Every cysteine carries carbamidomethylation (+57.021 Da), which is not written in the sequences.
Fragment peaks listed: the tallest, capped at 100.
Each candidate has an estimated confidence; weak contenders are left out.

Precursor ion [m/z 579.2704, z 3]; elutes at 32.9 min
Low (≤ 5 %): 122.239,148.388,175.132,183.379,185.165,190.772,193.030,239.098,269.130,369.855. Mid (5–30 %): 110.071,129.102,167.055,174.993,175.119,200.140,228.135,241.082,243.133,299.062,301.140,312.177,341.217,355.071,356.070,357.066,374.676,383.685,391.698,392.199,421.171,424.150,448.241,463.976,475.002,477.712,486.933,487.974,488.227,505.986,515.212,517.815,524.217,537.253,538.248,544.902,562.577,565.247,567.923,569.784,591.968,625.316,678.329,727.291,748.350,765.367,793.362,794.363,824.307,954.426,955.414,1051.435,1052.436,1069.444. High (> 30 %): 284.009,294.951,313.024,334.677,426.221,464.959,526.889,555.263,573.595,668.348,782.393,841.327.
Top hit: [Gln->pyro-Glu]-QENDKENLNLENHR
How sure: 0.99
Modified residues: cyclisation to pyroglutamate on the N-terminus
Matched intensity: 54%
Bond coverage: 10 of 13
Protein match: Zinc finger protein 18 (ZNF18, P17022)
Precursor neutral mass: 1734.789 Da
Order not fixed by the main ion series: Q1-E2, N3-K5
Annotated peaks:
Imm-H 110.071
y1 175.119
internal-NL-CO 200.140
internal-NL 228.135
b2 241.082
internal-LE 243.133
y4-H2O++ 269.130
y2 312.177
y5++ 334.677
internal-LNL 341.217
y6++ 391.698
b7++ 421.171
y3 426.221
y7++ 448.241
b8++ 477.712
y4-H2O 537.253
y4 555.263
y9++ 569.784
precursor-NH3+++ 573.595
y10-NH3++ 625.316
y5 668.348
b6 727.291
y6-NH3 765.367
y6 782.393
b7-NH3 824.307
b7 841.327
b8 954.426
b9-NH3 1051.435
b9-NH3 iso1 1052.436

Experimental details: Sampled organism(s): Homo sapiens. Digestion was done with trypsin. The experiment used HCD for fragmentation.